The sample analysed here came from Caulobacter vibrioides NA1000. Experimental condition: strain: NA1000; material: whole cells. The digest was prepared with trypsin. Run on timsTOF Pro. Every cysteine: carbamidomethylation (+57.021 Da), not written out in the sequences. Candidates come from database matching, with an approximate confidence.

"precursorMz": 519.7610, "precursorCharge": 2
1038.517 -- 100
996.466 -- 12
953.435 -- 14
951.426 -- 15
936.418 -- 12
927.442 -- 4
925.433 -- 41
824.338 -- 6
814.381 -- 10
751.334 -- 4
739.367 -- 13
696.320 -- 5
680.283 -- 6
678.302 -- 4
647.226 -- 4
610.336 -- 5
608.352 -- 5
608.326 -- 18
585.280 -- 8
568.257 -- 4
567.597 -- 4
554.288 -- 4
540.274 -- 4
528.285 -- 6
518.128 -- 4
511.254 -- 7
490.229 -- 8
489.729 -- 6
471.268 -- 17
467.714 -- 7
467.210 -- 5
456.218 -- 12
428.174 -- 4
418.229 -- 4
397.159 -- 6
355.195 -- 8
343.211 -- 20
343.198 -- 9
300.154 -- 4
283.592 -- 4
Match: LGEMHQPAR
Chance of being right: 0.99
Alternative assignments: nothing close
PTMs: none; Molecular formula: C43H71N15O13S; Calculated monoisotopic mass: 1037.5076 Da; Intensity explained: 54%; Bonds covered: 5 of 8; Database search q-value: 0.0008; Observed mass: 1037.507 Da; Cleavage: one end was not made by the enzyme
Peak annotations: {"y(3)": 343.211, "y(4)": 471.268, "y(5)": 608.326, "y(6)": 739.367, "y(8)": 925.433, "b(3)": 300.154, "b(5)": 568.257, "b(6)": 696.320, "b(6)-H2O": 678.302, "parent-NH3²⁺": 511.254, "parent": 1038.517}